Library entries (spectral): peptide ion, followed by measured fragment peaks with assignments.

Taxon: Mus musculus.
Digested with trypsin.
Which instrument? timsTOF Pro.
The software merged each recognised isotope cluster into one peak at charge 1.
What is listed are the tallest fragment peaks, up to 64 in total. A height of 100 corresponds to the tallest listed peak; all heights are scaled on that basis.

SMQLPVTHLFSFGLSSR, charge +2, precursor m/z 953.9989
1906.985|100 "parent"
1588.808|3
1447.785|13
1447.762|9 "y13"
1441.977|3
1284.731|3
1150.591|5 "y10"
1128.611|3
1074.036|2
1013.537|7 "y9"
982.483|2
957.047|4
955.989|3
945.986|4
945.469|4 "parent-NH3²⁺"
944.992|4 "parent-H2O²⁺"
943.470|3
905.457|4
901.457|5 "y16-H2O²⁺"
900.459|5 "y8"
896.433|3
895.466|3
876.437|2 "b8-H2O"
869.495|2
867.461|4
836.447|6 "y15-NH3²⁺"
833.499|3
805.306|3
802.415|3
780.909|4
741.882|4
740.425|4
735.862|3
734.917|5
725.382|10
666.344|5 "y6"
644.314|6
643.332|4
626.331|3 "y11²⁺"
570.279|2
557.328|3
551.219|2
544.260|4
542.311|4
531.307|4
524.291|4
519.361|3
519.286|3 "y5"
510.259|3
502.236|3
486.275|3
484.269|2
460.218|3 "b4"
435.233|4 "PVTH internal"
419.144|3
401.179|3
373.706|3
372.269|2
349.131|6
348.127|3
347.136|19 "b3"
319.142|3 "a3"
298.172|4 "PVT internal"
267.150|4
Probability correct: 99%

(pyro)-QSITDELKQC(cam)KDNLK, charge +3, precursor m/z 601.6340
1802.869|32
1491.745|100 "y12"
1390.694|40 "y11"
1169.547|5
1147.634|24
1146.627|5 "y9"
1113.561|3
1034.551|4
1017.466|12
1008.446|3
1004.508|7
909.529|5
905.448|18 "y7"
888.424|2 "y7-NH3"
875.284|5
860.443|7
839.455|10
839.363|2
829.289|3
811.445|5
801.796|6
779.400|6
770.356|6 "b7"
761.318|6
759.336|5
757.413|4
742.658|2
729.142|8
716.369|9
671.318|11
667.979|9
664.309|7
659.820|8
646.806|10
641.373|8
639.336|14
639.270|8 "b6-H2O"
629.842|9
608.772|6
585.356|5
565.264|8
560.666|5
529.232|5
519.747|10
517.782|7
498.245|4
497.924|11
489.260|5 "y4"
477.243|5
464.282|6
453.231|10 "y7²⁺"
439.185|8
413.200|10 "b4"
399.177|7
385.200|4
343.172|2
329.782|2
299.171|6
294.153|7
260.193|8 "y2"
Probability correct: 99%

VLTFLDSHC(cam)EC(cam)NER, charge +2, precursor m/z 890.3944
1779.783|100 "parent"
1764.752|1
1762.773|9
1743.755|2
1688.794|2
1682.733|2
1680.711|8 "y13"
1662.704|3 "y13-H2O"
1660.735|1
1643.735|1
1635.755|2
1583.731|1
1567.626|34 "y12"
1466.582|15 "y11"
1408.636|2
1320.518|7 "y10 M+1"
1319.512|5 "y10"
1235.617|2
1206.424|16 "y9"
1094.399|1
1091.399|13 "y8"
1045.512|1
1004.376|6
1004.360|2 "y7"
913.479|1 "b8"
885.476|1 "a8"
882.939|3
881.410|2
877.283|1
867.309|15 "y6"
861.357|1
836.929|1
795.853|1
789.307|1
775.294|2
752.331|1
707.276|5 "y5"
689.389|1 "b6"
687.318|2
673.337|1
662.261|1
660.256|3 "y10²⁺"
613.237|1
594.699|1
578.231|4 "y4"
574.357|1 "b5"
546.198|2 "y8²⁺"
515.290|1
511.295|1
477.233|2 "TFLD internal"
461.271|3 "b4"
443.263|5 "b4-H2O"
433.282|4 "a4"
425.211|1
418.199|2 "y3"
376.186|2 "FLD internal"
362.203|2
314.204|1 "b3"
296.193|2 "b3-H2O"
Probability correct: 99%